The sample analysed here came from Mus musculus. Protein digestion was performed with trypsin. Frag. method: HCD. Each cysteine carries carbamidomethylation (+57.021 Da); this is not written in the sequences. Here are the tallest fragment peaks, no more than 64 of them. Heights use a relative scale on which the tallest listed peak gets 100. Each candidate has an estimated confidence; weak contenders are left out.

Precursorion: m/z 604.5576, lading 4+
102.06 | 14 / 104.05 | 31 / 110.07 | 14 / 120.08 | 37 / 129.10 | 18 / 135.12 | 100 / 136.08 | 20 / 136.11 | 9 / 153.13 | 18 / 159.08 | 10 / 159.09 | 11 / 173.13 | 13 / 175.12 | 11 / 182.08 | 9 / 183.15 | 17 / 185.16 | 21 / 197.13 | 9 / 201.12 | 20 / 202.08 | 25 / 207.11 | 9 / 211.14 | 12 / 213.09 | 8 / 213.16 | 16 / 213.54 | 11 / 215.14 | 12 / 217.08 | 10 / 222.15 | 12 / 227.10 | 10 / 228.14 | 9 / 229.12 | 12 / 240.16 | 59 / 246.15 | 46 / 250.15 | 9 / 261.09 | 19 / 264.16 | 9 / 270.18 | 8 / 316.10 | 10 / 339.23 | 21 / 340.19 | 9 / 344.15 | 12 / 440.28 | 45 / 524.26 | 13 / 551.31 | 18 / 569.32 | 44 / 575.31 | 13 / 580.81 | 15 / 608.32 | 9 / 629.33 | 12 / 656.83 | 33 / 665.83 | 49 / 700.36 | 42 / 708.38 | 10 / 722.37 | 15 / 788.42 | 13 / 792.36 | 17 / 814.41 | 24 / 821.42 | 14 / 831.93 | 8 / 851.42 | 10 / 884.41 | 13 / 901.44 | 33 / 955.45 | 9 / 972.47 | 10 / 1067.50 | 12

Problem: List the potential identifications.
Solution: {"EK[Label:13C(6)]SELK[Label:13C(6)]MEIDDLASNMETVSK[Label:13C(6)]": "very high"}

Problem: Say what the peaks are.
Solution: 135.12 -> y1-H2O, 240.16 -> y2, 665.83 -> b11(2+), 246.15 -> b2-H2O, 440.28 -> y4, 569.32 -> y5, 700.36 -> y6, 656.83 -> b11-H2O(2+), 901.44 -> y8, 104.05 -> imm. M, 202.08 -> SN internal, 814.41 -> y7, 339.23 -> y3, 201.12 -> TV internal, 261.09 -> ME internal, 153.13 -> y1, 551.31 -> y5-H2O, 722.37 -> b12(2+), 102.06 -> a1, 884.41 -> y8-NH3, 575.31 -> b5-H2O, 173.13 -> TV-CO internal, 344.15 -> IDD internal, 229.12 -> ID internal, 222.15 -> y2-H2O, 972.47 -> y9, 159.08 -> AS internal, 217.08 -> SE internal, 264.16 -> b2, 608.32 -> b10(2+), 136.11 -> y1-NH3, 955.45 -> y9-NH3

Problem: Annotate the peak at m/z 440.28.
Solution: m/z 440.28 corresponds to y4, i.e. the last 4 residues (TVSK), charge 1+.